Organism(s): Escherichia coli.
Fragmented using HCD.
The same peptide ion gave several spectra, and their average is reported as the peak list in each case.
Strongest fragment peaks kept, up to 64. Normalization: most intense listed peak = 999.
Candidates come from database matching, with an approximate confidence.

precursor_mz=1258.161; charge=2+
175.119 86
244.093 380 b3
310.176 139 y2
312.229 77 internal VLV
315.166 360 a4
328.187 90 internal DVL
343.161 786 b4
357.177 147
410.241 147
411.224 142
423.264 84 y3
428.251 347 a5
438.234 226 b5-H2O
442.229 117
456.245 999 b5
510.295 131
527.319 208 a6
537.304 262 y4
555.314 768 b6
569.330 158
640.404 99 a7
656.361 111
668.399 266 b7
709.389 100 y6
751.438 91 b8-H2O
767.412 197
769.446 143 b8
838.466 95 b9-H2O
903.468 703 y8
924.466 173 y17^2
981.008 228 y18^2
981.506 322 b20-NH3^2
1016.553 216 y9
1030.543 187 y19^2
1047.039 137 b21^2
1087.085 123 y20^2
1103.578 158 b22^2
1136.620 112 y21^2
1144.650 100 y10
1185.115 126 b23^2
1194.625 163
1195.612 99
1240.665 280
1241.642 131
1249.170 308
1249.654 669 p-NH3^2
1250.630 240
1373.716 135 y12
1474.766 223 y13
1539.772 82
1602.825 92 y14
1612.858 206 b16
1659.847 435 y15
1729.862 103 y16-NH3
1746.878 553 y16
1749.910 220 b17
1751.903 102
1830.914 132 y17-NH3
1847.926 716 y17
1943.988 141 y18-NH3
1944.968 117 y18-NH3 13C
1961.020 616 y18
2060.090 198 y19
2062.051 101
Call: GADVLVLTSGQTDNKIHGTANIYK
Chance of being right: 99%
Modifications: none
Elemental formula: C109H179N31O37
Intensity explained: 82%
Protein match: Uncharacterized protein YahO (yahO, P75694)